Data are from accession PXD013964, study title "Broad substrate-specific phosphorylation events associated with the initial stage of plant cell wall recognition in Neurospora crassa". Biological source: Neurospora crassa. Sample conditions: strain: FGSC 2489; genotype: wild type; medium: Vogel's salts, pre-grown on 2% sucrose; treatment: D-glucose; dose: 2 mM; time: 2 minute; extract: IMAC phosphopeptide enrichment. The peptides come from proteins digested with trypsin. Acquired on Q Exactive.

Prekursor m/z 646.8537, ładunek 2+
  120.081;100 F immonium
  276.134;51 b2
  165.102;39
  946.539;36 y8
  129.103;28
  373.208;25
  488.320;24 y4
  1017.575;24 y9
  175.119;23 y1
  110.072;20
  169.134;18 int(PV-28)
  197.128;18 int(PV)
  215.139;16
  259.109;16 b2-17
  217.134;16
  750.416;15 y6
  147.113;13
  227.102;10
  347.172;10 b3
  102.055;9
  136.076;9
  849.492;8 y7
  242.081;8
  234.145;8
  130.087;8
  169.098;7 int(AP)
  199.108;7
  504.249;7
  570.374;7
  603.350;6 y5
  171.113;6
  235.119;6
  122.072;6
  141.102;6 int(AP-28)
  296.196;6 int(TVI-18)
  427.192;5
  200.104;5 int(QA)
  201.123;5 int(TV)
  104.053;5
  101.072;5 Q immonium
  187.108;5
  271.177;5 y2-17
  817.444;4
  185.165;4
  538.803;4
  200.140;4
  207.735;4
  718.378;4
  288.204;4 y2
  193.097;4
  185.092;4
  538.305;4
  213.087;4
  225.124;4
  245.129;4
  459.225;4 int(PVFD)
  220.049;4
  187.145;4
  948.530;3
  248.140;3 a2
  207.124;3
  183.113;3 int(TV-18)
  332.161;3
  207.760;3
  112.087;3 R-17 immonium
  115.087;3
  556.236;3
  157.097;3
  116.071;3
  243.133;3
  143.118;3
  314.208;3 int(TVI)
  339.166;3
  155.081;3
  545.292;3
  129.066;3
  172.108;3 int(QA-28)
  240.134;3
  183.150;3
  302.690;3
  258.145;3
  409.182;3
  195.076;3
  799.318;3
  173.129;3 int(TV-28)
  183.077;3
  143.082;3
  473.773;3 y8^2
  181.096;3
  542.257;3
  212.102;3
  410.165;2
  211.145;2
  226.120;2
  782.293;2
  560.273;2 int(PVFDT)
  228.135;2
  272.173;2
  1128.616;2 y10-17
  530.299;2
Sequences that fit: {"FQAPVFDTVIR": "99%"}
Modified residues: none
Calculated mass: 1291.6925 Da
Precursor mass error: +0.3 ppm
Explained intensity: 51%
Cleavages seen: 8 of 10
Protein: Alcohol dehydrogenase 1 (adh-1, Q9P6C8)
Protein positions: 282-292
Precursor neutral mass: 1291.693 Da
Residues the ladder does not order: F1-Q2, T8-V9